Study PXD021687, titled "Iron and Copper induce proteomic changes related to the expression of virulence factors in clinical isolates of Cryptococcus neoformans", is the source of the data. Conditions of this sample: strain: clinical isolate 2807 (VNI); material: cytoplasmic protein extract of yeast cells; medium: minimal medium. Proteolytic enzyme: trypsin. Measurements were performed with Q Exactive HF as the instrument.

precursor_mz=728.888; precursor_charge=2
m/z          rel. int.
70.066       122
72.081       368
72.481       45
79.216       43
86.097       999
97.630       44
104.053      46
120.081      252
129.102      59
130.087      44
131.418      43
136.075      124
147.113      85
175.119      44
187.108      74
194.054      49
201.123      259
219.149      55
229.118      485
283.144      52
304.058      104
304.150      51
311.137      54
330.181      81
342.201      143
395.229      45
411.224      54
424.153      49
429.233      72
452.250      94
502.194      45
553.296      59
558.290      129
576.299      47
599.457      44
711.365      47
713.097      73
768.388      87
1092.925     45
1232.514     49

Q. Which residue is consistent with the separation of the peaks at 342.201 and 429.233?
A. Spacing 87.032 -> serine (S), residue mass 87.032.

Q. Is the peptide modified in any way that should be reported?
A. No modifications to list.

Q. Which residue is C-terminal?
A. Lysine, i.e. K.

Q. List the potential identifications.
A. DLISFLGSATGFTK (99%)

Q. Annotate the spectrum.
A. {"86.097": "Imm-L/I", "229.118": "b2", "201.123": "a2", "120.081": "Imm-F", "342.201": "b3", "558.290": "y11^2", "452.250": "y4", "768.388": "y8", "147.113": "y1", "429.233": "b4", "553.296": "y5", "129.102": "y1-18", "411.224": "b4-18", "711.365": "y7", "576.299": "b5", "395.229": "y3", "130.087": "y1-17"}

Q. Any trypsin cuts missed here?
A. Count: 0.